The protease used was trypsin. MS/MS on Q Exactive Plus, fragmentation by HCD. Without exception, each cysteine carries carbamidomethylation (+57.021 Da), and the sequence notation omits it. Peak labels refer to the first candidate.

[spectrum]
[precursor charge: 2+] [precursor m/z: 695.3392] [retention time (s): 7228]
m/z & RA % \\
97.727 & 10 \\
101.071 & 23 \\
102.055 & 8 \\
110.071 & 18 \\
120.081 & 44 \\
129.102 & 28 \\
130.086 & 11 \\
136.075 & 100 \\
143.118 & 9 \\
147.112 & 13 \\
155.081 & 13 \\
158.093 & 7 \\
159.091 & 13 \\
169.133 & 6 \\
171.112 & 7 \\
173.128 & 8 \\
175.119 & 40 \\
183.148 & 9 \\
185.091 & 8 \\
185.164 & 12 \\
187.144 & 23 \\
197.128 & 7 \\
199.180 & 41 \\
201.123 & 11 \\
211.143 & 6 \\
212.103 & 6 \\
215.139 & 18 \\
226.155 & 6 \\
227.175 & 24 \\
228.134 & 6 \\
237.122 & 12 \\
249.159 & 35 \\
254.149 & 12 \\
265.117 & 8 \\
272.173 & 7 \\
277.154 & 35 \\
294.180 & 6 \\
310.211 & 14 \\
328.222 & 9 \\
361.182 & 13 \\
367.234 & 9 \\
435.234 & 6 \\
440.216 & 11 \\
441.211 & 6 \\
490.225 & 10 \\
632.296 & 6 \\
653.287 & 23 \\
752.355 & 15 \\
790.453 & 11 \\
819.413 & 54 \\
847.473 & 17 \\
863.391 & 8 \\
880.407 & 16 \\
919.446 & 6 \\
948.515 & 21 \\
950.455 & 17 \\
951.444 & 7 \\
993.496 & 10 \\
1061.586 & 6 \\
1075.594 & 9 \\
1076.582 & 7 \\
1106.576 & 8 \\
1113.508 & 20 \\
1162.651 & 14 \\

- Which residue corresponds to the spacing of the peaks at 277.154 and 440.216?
  The two peaks differ by 163.062; this matches tyrosine (Y), residue mass 163.063.

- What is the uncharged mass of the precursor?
  Mass (neutral) 1388.664 Da, computed as (m/z − 1.00728) × 2.

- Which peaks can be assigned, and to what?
  175.119 (y1 +R) | 435.234 (y3 +PY) | 819.413 (y6 +PWT) | 950.455 (y7 +M) | 1113.508 (y8 +Y) | 277.154 (b2 +IY) | 440.216 (b3 +Y) | 158.093 (y1-17) | 249.159 (a2) | 136.075 (imm(Y)) | 159.091 (imm(W))

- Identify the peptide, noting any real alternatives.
  IYYMPWTPYR (almost certain)

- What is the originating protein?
  Adhesion G protein-coupled receptor L3 (Adgrl3, Q80TS3), residues 237 to 246.

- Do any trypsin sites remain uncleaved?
  There are none.

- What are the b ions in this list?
  b2 and b3.